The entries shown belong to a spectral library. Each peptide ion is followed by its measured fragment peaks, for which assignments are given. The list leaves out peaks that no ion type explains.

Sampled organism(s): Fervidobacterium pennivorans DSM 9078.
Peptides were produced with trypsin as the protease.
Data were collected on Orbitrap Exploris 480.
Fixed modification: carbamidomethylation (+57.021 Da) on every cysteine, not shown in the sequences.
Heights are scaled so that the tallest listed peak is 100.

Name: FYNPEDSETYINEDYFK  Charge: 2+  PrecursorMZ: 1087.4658
120.081: 79% immonium F
129.102: 12% y(1)-H2O
130.086: 6% y(1)-NH3
136.076: 52% immonium Y
147.113: 11% y(1)
199.107: 13% internal PE-CO
212.103: 9% internal NP
227.102: 18% internal PE
244.094: 5% internal NE
278.113: 17% internal YN
283.144: 100% a(2)
294.180: 19% y(2)
311.139: 53% b(2)
324.120: 8% internal PED-H2O
341.144: 7% internal NPE
342.129: 32% internal PED
359.118: 8% internal NED
425.181: 21% b(3)
429.161: 8% internal PEDS
456.173: 9% internal NPED
457.245: 17% y(3)
522.183: 7% internal NEDY
558.203: 11% internal PEDSE
572.269: 19% y(4)
634.246: 5% b(5)-NH3
659.251: 4% internal PEDSET
701.312: 14% y(5)
798.332: 6% y(6)-NH3
815.355: 51% y(6)
866.368: 8% y(14)-H2O++
875.376: 18% y(14)++
928.439: 35% y(7)
1091.504: 28% y(8)
1192.550: 30% y(9)
1321.590: 12% y(10)
1408.630: 26% y(11)
1523.660: 27% y(12)
1652.694: 11% y(13)
1749.755: 41% y(14)
Conf.: 99%